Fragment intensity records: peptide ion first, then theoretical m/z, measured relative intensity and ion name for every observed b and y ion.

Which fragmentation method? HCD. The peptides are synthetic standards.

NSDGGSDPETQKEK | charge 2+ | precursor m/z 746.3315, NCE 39
859.452 -> I=100 "y7";
633.357 -> I=41 "y5";
147.113 -> I=41 "y1";
404.250 -> I=32 "y3";
202.082 -> I=31 "b2";
276.155 -> I=21 "y2";
317.109 -> I=20 "b3";
762.399 -> I=16 "y6";
1175.554 -> I=15 "y11";
532.309 -> I=13 "y4";
430.230 -> I=9 "y7++";
1118.532 -> I=5 "y10";
974.479 -> I=4 "y8"

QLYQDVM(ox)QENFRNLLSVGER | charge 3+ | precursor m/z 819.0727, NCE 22
1107.534 -> I=100 "y18++";
961.973 -> I=81 "y16++";
854.925 -> I=61 "y14++";
1026.002 -> I=59 "y17++";
781.408 -> I=42 "y13++";
904.460 -> I=33 "y15++";
242.150 -> I=28 "b2";
717.378 -> I=24 "y12++";
405.213 -> I=12 "b3";
547.283 -> I=11 "y5";
595.836 -> I=10 "y10++";
175.119 -> I=8 "y1";
1164.076 -> I=8 "y19++";
522.301 -> I=8 "y9++";
660.367 -> I=8 "y6";
652.857 -> I=6 "y11++"

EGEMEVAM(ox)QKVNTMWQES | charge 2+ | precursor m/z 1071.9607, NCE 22
549.230 -> I=100 "y4";
363.151 -> I=88 "y3";
1468.656 -> I=62 "y12";
746.303 -> I=56 "b7";
1594.691 -> I=50 "b14";
675.265 -> I=48 "b6";
1019.439 -> I=44 "b17++";
1248.560 -> I=38 "b11";
1397.619 -> I=35 "y11";
576.197 -> I=33 "b5";
1780.770 -> I=33 "b15";
954.918 -> I=32 "b16++";
1250.583 -> I=30 "y10";
1122.525 -> I=30 "y9";
316.114 -> I=25 "b3";
893.338 -> I=23 "b8";
1463.651 -> I=21 "b13";
1567.724 -> I=19 "y13";
890.889 -> I=18 "b15++";
447.154 -> I=16 "b4";
797.849 -> I=16 "b14++";
1021.396 -> I=15 "b9";
680.271 -> I=14 "y5";
1362.603 -> I=14 "b12";
895.361 -> I=12 "y7";
235.092 -> I=11 "y2"

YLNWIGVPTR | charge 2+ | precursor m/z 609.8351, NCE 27
529.309 -> I=100 "y5";
642.393 -> I=56 "y6";
942.516 -> I=48 "y8";
373.219 -> I=32 "y3";
391.198 -> I=29 "b3";
828.473 -> I=28 "y7";
277.155 -> I=23 "b2";
577.277 -> I=16 "b4";
943.504 -> I=14 "b8";
472.288 -> I=7 "y4";
690.361 -> I=6 "b5";
471.761 -> I=4 "y8++";
1055.600 -> I=3 "y9";
175.119 -> I=2 "y1";
846.451 -> I=2 "b7";
528.303 -> I=2 "y9++";
747.382 -> I=1 "b6";
414.740 -> I=1 "y7++";
276.167 -> I=1 "y2"

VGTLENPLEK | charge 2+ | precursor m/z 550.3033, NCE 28
729.378 -> I=100 "y6";
1000.531 -> I=53 "y9";
842.462 -> I=47 "y7";
600.335 -> I=41 "y5";
258.145 -> I=36 "b3";
486.292 -> I=29 "y4";
472.258 -> I=23 "y8++";
943.509 -> I=23 "y8";
157.097 -> I=23 "b2";
421.735 -> I=15 "y7++";
147.113 -> I=15 "y1";
276.155 -> I=12 "y2";
711.367 -> I=7 "b7";
371.229 -> I=5 "b4";
500.769 -> I=4 "y9++";
500.271 -> I=4 "b5";
953.494 -> I=2 "b9";
614.314 -> I=2 "b6";
389.239 -> I=2 "y3";
824.451 -> I=2 "b8";
365.193 -> I=1 "y6++"

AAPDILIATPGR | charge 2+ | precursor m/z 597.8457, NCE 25
526.809 -> I=100 "y10++";
501.278 -> I=44 "y5";
614.362 -> I=41 "y6";
727.446 -> I=32 "y7";
430.241 -> I=24 "y4";
329.193 -> I=13 "y3";
581.329 -> I=12 "b6";
468.245 -> I=11 "b5";
694.413 -> I=6 "b7";
1052.610 -> I=6 "y10";
840.530 -> I=6 "y8";
955.557 -> I=4 "y9";
355.161 -> I=4 "b4";
765.451 -> I=4 "b8";
143.081 -> I=3 "b2";
562.327 -> I=3 "y11++";
866.498 -> I=1 "b9";
240.134 -> I=1 "b3";
175.119 -> I=1 "y1";
420.769 -> I=1 "y8++";
232.140 -> I=1 "y2";
307.685 -> I=1 "y6++";
364.227 -> I=1 "y7++"

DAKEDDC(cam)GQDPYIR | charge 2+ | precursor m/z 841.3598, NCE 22
548.319 -> I=100 "y4";
1134.400 -> I=72 "b10";
783.846 -> I=41 "y13++";
674.263 -> I=28 "b6";
1008.457 -> I=25 "y8";
748.328 -> I=23 "y12++";
1367.553 -> I=14 "y11";
1238.511 -> I=10 "y10";
175.119 -> I=10 "y1";
559.236 -> I=10 "b5";
444.209 -> I=8 "b4";
848.426 -> I=8 "y7";
1123.484 -> I=8 "y9";
1507.601 -> I=7 "b13";
663.346 -> I=6 "y5";
1019.373 -> I=6 "b9";
315.166 -> I=5 "b3";
834.293 -> I=4 "b7";
288.203 -> I=2 "y2";
791.405 -> I=2 "y6";
1394.516 -> I=1 "b12";
891.315 -> I=1 "b8"

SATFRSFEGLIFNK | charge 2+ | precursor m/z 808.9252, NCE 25
1209.626 -> I=100 "b11";
408.224 -> I=73 "y3";
261.156 -> I=52 "y2";
1096.542 -> I=50 "b10";
1356.695 -> I=47 "b12";
926.437 -> I=25 "b8";
521.308 -> I=22 "y4";
147.113 -> I=20 "y1";
691.414 -> I=18 "y6";
1470.738 -> I=15 "b13";
605.317 -> I=14 "b11++";
983.458 -> I=14 "b9";
548.775 -> I=13 "b10++";
797.394 -> I=9 "b7";
563.294 -> I=7 "b5";
1054.557 -> I=6 "y9";
678.851 -> I=5 "b12++";
729.891 -> I=4 "y12++";
967.525 -> I=4 "y8";
492.233 -> I=4 "b9++";
820.456 -> I=3 "y7";
735.872 -> I=3 "b13++";
159.076 -> I=1 "b2"

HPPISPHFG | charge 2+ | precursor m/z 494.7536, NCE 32
235.119 -> I=100 "b2";
426.224 -> I=95 "y8++";
851.441 -> I=58 "y8";
754.388 -> I=57 "y7";
629.341 -> I=51 "b6";
315.174 -> I=41 "b6++";
383.703 -> I=37 "b7++";
223.108 -> I=34 "y2";
457.219 -> I=33 "y4";
377.698 -> I=33 "y7++";
532.288 -> I=30 "b5";
360.167 -> I=19 "y3";
544.251 -> I=17 "y5";
766.399 -> I=10 "b7";
657.336 -> I=9 "y6";
445.256 -> I=2 "b4";
266.648 -> I=2 "b5++"

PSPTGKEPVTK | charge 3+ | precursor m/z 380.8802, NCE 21
478.774 -> I=100 "y9++";
522.290 -> I=53 "y10++";
185.092 -> I=37 "b2";
444.282 -> I=35 "y4";
349.179 -> I=24 "b7++";
222.644 -> I=15 "y4++";
248.160 -> I=14 "y2";
147.113 -> I=10 "y1";
573.324 -> I=7 "y5";
430.248 -> I=6 "y8++";
440.214 -> I=5 "b5";
447.240 -> I=5 "b9++";
497.764 -> I=5 "b10++";
284.658 -> I=5 "b6++";
568.309 -> I=4 "b6";
383.193 -> I=3 "b4";
758.441 -> I=3 "y7";
379.724 -> I=3 "y7++";
351.213 -> I=2 "y6++";
859.488 -> I=2 "y8";
697.352 -> I=2 "b7";
397.706 -> I=2 "b8++";
347.229 -> I=2 "y3";
287.166 -> I=1 "y5++";
701.419 -> I=1 "y6";
282.145 -> I=1 "b3"

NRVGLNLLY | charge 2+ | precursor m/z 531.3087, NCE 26
767.452 -> I=100 "b7";
384.230 -> I=43 "b7++";
880.536 -> I=38 "b8";
654.368 -> I=31 "b6";
182.081 -> I=24 "y1";
295.165 -> I=14 "y2";
440.772 -> I=8 "b8++";
327.688 -> I=7 "b6++";
540.325 -> I=4 "b5";
271.151 -> I=2 "b2";
522.292 -> I=1 "y4";
791.466 -> I=1 "y7";
408.249 -> I=1 "y3"

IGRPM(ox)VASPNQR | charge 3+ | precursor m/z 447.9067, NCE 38
514.273 -> I=100 "y4";
601.305 -> I=96 "y5";
571.302 -> I=57 "b5";
286.155 -> I=56 "b5++";
672.342 -> I=38 "y6";
175.119 -> I=38 "y1";
417.220 -> I=32 "y3";
614.814 -> I=31 "y11++";
257.640 -> I=22 "y4++";
670.370 -> I=20 "b6";
327.214 -> I=14 "b3";
303.178 -> I=11 "y2";
771.411 -> I=9 "y7";
335.689 -> I=9 "b6++";
741.408 -> I=4 "b7";
508.253 -> I=4 "y9++";
171.113 -> I=3 "b2";
424.267 -> I=3 "b4";
828.440 -> I=2 "b8";
463.250 -> I=2 "b9++";
371.207 -> I=2 "b7++";
1015.499 -> I=2 "y9";
212.637 -> I=2 "b4++";
301.156 -> I=2 "y5++";
386.209 -> I=1 "y7++"